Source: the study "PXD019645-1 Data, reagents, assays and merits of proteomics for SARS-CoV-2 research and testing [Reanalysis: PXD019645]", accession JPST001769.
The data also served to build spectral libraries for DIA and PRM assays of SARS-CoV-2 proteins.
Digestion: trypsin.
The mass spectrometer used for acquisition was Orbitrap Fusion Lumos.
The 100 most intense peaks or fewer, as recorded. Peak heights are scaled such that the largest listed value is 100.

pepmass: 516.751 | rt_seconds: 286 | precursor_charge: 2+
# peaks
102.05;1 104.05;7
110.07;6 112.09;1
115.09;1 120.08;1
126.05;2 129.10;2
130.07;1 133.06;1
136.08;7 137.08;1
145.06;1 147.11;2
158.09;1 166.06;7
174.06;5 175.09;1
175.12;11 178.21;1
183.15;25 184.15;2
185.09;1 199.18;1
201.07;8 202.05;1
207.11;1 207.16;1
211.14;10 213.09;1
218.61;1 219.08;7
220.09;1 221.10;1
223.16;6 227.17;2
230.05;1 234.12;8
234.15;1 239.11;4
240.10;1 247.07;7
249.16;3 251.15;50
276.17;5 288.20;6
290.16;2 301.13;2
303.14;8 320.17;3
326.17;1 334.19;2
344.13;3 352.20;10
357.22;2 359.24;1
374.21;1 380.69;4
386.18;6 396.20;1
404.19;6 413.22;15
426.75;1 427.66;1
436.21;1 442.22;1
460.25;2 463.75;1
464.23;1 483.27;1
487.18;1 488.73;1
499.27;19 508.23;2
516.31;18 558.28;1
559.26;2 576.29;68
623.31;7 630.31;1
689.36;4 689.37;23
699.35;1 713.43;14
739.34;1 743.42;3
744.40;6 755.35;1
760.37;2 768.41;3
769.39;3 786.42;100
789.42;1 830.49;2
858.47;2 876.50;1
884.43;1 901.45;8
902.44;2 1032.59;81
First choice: MDPIYHTR (99%)
PTMs: none; Matched intensity: 49%; Stretches of unproven order: none
Ions assigned:
* 786.42 = y(6)
* 576.29 = y(4)
* 183.15 = internal PI-CO
* 689.37 = y(5)
* 413.22 = y(3)
* 175.12 = y(1)
* 211.14 = internal PI
* 901.45 = y(7)
* 136.08 = immonium Y
* 247.07 = b(2)
* 104.05 = immonium M
* 219.08 = a(2)
* 110.07 = immonium H
* 276.17 = y(2)
* 239.11 = internal HT
* 768.41 = y(6)-H2O
* 344.13 = b(3)
* 508.23 = prec-NH3++
* 559.26 = y(4)-NH3
* 184.15 = internal PI-CO isotope
* 301.13 = internal YH
* 374.21 = internal PIY
* 185.09 = internal DP-CO
* 396.20 = y(3)-NH3
* 558.28 = y(4)-H2O
* 213.09 = internal DP
* 326.17 = internal DPI
* 158.09 = y(1)-NH3
* 884.43 = y(7)-NH3
* 442.22 = y(7)-H2O++
* 221.10 = internal HT-H2O
* 137.08 = immonium Y isotope
* 112.09 = immonium R-NH3